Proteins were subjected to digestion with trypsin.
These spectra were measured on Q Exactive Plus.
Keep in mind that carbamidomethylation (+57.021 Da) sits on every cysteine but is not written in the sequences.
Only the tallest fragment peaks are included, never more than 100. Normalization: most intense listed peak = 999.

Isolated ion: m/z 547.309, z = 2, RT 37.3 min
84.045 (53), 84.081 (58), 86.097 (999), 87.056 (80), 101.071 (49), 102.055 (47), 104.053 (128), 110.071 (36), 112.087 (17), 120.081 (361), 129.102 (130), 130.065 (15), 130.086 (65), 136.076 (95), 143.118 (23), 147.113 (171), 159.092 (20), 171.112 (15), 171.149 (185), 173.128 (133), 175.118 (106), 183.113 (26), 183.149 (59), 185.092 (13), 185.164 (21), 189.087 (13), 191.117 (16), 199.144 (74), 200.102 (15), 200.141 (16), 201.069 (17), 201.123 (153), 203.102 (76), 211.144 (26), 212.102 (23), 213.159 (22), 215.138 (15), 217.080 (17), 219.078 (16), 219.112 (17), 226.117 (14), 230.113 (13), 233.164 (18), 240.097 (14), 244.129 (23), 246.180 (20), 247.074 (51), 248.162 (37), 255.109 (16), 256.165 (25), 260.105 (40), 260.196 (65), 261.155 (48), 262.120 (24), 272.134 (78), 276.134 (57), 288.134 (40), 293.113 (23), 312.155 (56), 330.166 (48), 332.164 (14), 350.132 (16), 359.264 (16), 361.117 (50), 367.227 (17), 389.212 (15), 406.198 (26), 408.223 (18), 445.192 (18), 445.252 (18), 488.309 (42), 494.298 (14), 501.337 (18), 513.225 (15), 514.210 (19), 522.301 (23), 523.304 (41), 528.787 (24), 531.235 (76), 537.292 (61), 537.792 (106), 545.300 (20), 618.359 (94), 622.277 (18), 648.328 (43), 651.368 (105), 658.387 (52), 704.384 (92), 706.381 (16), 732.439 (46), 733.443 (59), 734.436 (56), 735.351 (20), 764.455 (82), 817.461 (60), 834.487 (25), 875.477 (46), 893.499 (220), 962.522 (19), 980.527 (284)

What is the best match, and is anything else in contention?
ISELYELVK
Conf.: near certain

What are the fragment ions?
imm E-H2O = 84.045, imm K-NH3 = 84.081, imm L/I = 86.097, imm E = 102.055, y1-H2O = 129.102, y1-NH3 = 130.086, imm Y = 136.076, y1 = 147.113, a2 = 173.128, b2-H2O = 183.113, internal LV-CO = 185.164, internal SE-CO = 189.087, b2 = 201.123, internal LV = 213.159, internal SE = 217.080, y2 = 246.180, internal YE = 293.113, b3-H2O = 312.155, b3 = 330.166, y3 = 359.264, internal ELY = 406.198, y4 = 488.309, y5 = 651.368, b6 = 735.351, y6 = 764.455, y7-H2O = 875.477, y7 = 893.499, y8-H2O = 962.522, y8 = 980.527